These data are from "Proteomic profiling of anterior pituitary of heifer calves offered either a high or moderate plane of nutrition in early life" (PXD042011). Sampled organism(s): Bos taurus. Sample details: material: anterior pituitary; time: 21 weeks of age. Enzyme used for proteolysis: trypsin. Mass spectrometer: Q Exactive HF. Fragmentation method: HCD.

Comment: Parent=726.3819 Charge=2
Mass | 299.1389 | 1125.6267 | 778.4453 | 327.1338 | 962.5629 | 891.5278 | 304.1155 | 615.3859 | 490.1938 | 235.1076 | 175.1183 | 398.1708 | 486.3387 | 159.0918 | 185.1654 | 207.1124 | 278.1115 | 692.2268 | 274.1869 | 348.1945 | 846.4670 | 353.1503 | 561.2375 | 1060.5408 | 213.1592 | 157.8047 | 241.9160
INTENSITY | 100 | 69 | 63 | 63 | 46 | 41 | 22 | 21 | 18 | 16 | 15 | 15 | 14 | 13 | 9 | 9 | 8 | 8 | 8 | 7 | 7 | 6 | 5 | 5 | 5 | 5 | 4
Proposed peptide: YYYALYELVVR
Confidence in the match: very strong
Modifications: none; Molecular formula: C72H102N14O18; Calculated mass: 1450.7497 Da; Error: -0.3 ppm; Explained intensity: 86%; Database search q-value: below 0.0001
Peak identities:
175.1183,y1
185.1654,internal LV-28
207.1124,internal YA-28
213.1592,internal LV
235.1076,internal YA
274.1869,y2
299.1389,a2
327.1338,b2
398.1708,internal YYA
486.3387,y4
490.1938,b3
561.2375,b4
615.3859,y5
778.4453,y6
891.5278,y7
962.5629,y8
1125.6267,y9